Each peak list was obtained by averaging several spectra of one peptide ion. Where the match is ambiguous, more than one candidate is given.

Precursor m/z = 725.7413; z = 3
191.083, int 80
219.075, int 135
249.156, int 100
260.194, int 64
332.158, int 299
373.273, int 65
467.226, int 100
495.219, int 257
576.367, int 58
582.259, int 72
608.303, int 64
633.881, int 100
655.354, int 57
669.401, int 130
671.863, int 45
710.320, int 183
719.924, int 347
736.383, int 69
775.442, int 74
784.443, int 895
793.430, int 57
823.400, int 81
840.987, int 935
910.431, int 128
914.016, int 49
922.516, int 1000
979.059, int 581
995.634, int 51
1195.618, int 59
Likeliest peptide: SMLYIETADRPGLLLEIIK - 0.99
PTMs: none | Calculated mass: 2174.2021 Da
Explained peaks: [(922.516, "y16 2+"), (840.987, "y15 2+"), (784.443, "y14 2+"), (979.059, "y17 2+"), (719.924, "y13 2+"), (332.158, "b3"), (495.219, "b4"), (219.075, "b2"), (669.401, "y12 2+"), (467.226, "a4"), (633.881, "y11 2+"), (191.083, "a2"), (775.442, "y14-H2O 2+"), (582.259, "b10-NH3 2+"), (373.273, "y3"), (260.194, "y2"), (608.303, "b5"), (576.367, "y10 2+"), (995.634, "y9")]

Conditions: This sample is of Zea mays origin. The data were collected using CID fragmentation.